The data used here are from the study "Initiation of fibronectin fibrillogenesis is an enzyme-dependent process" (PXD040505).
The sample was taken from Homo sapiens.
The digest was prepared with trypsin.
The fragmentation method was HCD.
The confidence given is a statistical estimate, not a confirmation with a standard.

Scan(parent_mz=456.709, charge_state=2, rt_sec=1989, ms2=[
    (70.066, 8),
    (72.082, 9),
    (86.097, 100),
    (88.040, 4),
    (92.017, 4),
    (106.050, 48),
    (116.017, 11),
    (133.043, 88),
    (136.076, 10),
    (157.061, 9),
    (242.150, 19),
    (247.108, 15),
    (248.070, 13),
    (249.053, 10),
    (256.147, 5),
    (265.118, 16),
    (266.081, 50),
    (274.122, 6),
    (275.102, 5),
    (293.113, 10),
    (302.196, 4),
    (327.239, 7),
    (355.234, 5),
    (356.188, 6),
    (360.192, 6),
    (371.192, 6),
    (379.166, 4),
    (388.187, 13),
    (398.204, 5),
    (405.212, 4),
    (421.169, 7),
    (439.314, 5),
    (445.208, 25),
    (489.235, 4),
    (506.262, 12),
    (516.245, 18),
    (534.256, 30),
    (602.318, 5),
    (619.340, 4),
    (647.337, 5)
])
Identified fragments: 86.097 (Imm-L/I), 88.040 (y1-H2O), 106.050 (y1), 133.043 (Imm-C(cam)), 136.076 (Imm-Y), 242.150 (int LGA), 248.070 (y2-H2O), 265.118 (a2), 266.081 (y2), 274.122 (int IC[Carbamidomethyl]), 275.102 (b2-H2O), 293.113 (b2), 355.234 (int LGAI), 379.166 (y3), 388.187 (b3-H2O), 405.212 (int YLGA), 445.208 (b4-H2O), 506.262 (a5), 516.245 (b5-H2O), 534.256 (b5), 619.340 (a6), 647.337 (b6)
Putative IDs: {"EYLGAIC[Carbamidomethyl]S": "98%"}
Monoisotopic mass: 911.4059 Da
Explained intensity: 79%
Bonds covered: 4 of 7
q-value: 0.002
Protein: Fibronectin (FN1, P02751)
Residues: 2402-2409
Organism: Homo sapiens
Precursor neutral mass: 911.403 Da
Peptide ends: one end was not made by the enzyme
Residues whose order the peaks leave open: E1-Y2, L3-A5